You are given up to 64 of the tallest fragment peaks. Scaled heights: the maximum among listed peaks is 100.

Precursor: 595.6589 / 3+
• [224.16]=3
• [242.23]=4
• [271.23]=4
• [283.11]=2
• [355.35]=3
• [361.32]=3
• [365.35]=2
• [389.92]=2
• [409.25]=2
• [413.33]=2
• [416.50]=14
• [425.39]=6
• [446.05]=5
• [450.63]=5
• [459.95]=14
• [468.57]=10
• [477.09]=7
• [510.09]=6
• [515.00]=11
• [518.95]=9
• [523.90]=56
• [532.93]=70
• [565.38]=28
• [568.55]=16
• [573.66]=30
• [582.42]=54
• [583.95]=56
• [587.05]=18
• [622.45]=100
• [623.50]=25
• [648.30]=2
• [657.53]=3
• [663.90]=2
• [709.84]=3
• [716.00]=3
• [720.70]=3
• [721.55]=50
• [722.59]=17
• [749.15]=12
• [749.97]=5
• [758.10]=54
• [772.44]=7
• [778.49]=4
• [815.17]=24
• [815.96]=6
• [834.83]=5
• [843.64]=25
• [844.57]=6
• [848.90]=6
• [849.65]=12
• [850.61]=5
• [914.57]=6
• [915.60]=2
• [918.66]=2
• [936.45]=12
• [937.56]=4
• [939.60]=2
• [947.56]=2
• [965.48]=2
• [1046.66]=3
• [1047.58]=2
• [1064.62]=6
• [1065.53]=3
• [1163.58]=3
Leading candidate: VGNPR[Label:13C(6)15N(4)]EDGTQVGPIISK[Label:13C(6)15N(2)]
How sure: 0.99
Mods: a heavy SILAC label on R5 and a heavy SILAC label on K17; Chemical formula: C63[13C]12H127N17[15N]6O26; Calculated monoisotopic mass: 1783.9547 Da; Precursor error: +0.1 ppm; Intensity explained: 72%; Bond coverage: 10 of 16; From protein: Putative aldehyde dehydrogenase (SAV2122, Q99SD6); Residues: 308-324; Organism: Staphylococcus aureus; Residues the ladder does not order: P4-D7, G8-T9, P13-I14, S16-K17
Assignments:
  622.45 y(6)
  532.93 b(10)²⁺
  523.90 b(10)-H2O²⁺
  758.10 y(14)²⁺
  582.42 b(11)²⁺
  721.55 y(7)
  565.38 y(5)
  843.64 y(16)²⁺
  623.50 y(6) iso1
  815.17 y(15)²⁺
  722.59 y(7) iso1
  459.95 b(9)-H2O²⁺
  416.50 y(8)-H2O²⁺
  936.45 b(9)
  749.15 y(14)-H2O²⁺
  849.65 y(8)
  468.57 y(4) or b(9)²⁺
  772.44 b(15)²⁺
  425.39 y(8)²⁺
  1064.62 b(10)
  850.61 y(8) iso1
  778.49 b(7)
  271.23 b(3)
  242.23 y(2)
  937.56 b(9) iso1
  716.00 b(14)²⁺
  361.32 y(7)²⁺
  1163.58 b(11)
  224.16 y(2)-H2O
  355.35 y(3)
  1065.53 b(10) iso1

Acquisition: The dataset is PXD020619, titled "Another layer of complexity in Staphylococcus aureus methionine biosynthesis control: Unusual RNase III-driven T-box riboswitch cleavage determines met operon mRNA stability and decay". This one is from Staphylococcus aureus subsp. aureus str. Newman. Sample conditions: strain: Newman; material: cells; medium: chemically defined medium without methionine; treatment: methionine addition after methionine deprivation; dose: 10 mM methionine. The sample was digested using trypsin. Fragments were measured at unit resolution, so match them within 0.5 m/z.